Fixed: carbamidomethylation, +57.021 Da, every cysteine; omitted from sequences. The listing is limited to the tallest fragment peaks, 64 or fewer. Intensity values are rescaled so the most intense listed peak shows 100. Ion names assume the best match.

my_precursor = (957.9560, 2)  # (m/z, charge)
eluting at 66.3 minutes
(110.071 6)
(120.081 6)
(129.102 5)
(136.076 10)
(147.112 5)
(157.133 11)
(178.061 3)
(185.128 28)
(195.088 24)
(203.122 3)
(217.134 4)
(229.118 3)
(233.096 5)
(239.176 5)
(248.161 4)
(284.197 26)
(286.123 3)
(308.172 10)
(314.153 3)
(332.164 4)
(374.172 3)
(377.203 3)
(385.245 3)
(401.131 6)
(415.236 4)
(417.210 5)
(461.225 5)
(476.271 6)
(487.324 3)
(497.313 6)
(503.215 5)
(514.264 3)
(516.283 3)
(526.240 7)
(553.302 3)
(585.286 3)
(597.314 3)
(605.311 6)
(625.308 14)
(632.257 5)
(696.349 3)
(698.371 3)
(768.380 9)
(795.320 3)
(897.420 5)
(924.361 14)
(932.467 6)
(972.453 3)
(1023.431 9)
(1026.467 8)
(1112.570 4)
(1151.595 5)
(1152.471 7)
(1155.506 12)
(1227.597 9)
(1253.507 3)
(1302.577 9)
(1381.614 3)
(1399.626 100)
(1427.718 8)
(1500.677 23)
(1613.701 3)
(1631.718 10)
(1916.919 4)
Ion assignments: 120.081 is F immonium; 129.102 is y1-H2O; 136.076 is Y immonium; 147.112 is y1; 157.133 is a2; 185.128 is b2; 229.118 is int EV; 233.096 is int MT; 248.161 is y2; 284.197 is b3; 314.153 is int VMT-H2O; 332.164 is int VMT; 374.172 is int PFE; 377.203 is y3; 415.236 is b4; 476.271 is y4; 503.215 is int PFEE; 516.283 is b5; 605.311 is y5; 632.257 is int PFEEE; 768.380 is y6; 795.320 is int PFEEEY; 897.420 is y7; 1026.467 is y8; 1155.506 is y9; 1302.577 is y10; 1381.614 is y11-H2O; 1399.626 is y11; 1500.677 is y12; 1613.701 is y13-H2O; 1631.718 is y13
Call: ALVMTPFEEEYEVETK
Assignment confidence: 99%
Calculated monoisotopic mass: 1913.8968 Da
Matched intensity: 63%
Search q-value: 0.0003
Neutral mass: 1913.897 Da
Residues whose order the peaks leave open: A1-L2

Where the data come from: The proteins had been digested by trypsin. The measurements were made on Orbitrap Exploris 480.